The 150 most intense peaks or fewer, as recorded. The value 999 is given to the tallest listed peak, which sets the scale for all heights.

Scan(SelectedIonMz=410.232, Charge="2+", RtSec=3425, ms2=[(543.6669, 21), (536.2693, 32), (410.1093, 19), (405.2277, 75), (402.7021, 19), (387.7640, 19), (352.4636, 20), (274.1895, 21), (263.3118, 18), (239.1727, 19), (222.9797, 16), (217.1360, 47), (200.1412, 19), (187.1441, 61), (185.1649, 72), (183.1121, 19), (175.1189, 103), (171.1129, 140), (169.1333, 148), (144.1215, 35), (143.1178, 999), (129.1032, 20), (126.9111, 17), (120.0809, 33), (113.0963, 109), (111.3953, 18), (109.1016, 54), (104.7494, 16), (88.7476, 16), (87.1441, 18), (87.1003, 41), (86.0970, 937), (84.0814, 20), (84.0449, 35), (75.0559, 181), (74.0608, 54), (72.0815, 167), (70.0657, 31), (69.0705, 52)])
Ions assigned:
| m/z | ion |
|---|---|
| 72.0815 | imm V |
| 86.0970 | imm L/I |
| 87.1003 | imm L/I isotope |
| 143.1178 | a2 |
| 144.1215 | a2 isotope |
| 171.1129 | b2 |
| 175.1189 | y1 |
| 274.1895 | y2 |
| 405.2277 | y3 |
| 536.2693 | y4 |
Sequences that fit:
* GILMMVR (98%)
Modifications: none; Molecular formula: C35H66N10O8S2; Calculated mass: 818.4507 Da; Intensity explained: 68%; Cleavages seen: 5 of 6; Stretches of unproven order: G1-I2

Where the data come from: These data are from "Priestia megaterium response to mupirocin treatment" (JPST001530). The sample derives from Priestia megaterium NBRC 15308 = ATCC 14581. Experimental condition: strain: NBRC 15308 (ATCC 14581). enzyme=trypsin. MS instrument: Q Exactive.